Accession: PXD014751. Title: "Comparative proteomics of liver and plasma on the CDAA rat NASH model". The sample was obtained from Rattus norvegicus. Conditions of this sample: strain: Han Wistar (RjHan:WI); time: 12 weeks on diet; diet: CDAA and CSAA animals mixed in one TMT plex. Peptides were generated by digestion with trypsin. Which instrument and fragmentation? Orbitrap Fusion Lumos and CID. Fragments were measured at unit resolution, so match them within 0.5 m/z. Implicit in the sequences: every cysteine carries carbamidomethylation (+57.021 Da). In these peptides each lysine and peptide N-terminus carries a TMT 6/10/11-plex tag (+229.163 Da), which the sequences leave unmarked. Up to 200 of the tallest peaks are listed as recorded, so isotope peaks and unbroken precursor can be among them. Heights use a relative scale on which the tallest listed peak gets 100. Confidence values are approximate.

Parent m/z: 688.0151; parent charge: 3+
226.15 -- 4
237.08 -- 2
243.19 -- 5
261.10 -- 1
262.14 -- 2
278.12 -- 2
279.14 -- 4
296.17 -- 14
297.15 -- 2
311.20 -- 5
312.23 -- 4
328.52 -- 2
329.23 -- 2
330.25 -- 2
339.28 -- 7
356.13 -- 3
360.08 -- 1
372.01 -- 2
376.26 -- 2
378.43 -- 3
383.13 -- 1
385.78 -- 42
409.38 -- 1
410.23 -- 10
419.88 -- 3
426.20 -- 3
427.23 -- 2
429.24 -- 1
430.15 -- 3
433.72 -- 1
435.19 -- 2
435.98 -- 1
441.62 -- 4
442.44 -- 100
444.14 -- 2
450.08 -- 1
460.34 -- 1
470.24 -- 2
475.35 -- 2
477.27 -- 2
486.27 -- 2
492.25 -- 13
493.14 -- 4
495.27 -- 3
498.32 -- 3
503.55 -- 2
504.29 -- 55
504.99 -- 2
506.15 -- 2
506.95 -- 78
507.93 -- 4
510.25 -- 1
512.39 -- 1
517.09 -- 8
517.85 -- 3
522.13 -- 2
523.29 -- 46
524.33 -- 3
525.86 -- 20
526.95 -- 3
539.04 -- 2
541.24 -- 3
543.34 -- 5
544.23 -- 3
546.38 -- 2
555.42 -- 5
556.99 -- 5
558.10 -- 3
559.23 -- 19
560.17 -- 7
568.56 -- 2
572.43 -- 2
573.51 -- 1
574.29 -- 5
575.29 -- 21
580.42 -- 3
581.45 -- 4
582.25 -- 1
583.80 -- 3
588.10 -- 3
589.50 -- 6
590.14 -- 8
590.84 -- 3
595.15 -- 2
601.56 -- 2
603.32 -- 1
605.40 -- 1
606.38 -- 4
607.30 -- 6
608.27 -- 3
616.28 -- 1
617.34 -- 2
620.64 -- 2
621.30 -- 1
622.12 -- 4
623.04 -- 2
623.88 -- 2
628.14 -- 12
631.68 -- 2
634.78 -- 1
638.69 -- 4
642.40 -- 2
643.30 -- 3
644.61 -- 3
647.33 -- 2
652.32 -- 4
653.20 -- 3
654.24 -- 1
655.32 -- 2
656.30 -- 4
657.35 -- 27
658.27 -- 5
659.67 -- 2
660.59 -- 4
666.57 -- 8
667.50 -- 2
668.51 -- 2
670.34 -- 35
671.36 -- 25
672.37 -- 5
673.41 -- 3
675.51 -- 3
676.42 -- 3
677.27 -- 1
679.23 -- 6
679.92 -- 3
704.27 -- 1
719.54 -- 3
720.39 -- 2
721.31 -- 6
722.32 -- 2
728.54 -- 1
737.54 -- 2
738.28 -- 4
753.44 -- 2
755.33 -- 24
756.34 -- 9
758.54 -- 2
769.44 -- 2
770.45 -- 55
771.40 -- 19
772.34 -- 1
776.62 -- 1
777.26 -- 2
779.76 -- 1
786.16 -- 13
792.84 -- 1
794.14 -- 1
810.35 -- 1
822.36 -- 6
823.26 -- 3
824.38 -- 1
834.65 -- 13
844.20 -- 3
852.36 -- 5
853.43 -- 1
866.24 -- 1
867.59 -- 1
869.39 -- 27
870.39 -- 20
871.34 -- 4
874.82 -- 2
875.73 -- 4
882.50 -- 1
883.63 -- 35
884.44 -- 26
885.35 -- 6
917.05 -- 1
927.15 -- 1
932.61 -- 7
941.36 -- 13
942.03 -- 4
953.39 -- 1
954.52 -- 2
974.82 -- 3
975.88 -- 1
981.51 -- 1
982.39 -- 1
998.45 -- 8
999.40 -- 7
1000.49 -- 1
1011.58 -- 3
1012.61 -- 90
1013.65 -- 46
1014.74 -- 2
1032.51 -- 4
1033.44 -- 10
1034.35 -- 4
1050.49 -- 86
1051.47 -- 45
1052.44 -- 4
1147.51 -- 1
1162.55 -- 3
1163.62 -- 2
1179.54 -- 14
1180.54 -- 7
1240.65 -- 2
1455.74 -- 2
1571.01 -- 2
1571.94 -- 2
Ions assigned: 296.17 y2, 492.25 y4, 607.30 y5, 721.31 y6, 822.36 y7, 1050.49 y9, 1179.54 y10, 543.34 b3, 657.35 b4, 770.45 b5, 385.78 b5++, 883.63 b6, 442.44 b6++, 1012.61 b7, 506.95 b7++, 786.16 b12++, 834.65 b13++, 941.36 b15++, 278.12 y2-H2O, 279.14 y2-NH3, 1033.44 y9-NH3, 753.44 b5-NH3, 493.14 y4 isotope, 608.27 y5 isotope, 658.27 b4 isotope, 722.32 y6 isotope, 771.40 b5 isotope, 823.26 y7 isotope, 1013.65 b7 isotope, 1034.35 y9-NH3 isotope, 1051.47 y9 isotope, 1180.54 y10 isotope
ID: EAINLLEPMTNDPVNY (very high)
Modified residues: only the fixed ones
Precursor mass error: -2.8 ppm
Explained intensity: 50%
Bond coverage: 12 of 15
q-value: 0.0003
Observed mass: 2061.023 Da
Residues whose order the peaks leave open: E1-I3, P8-M9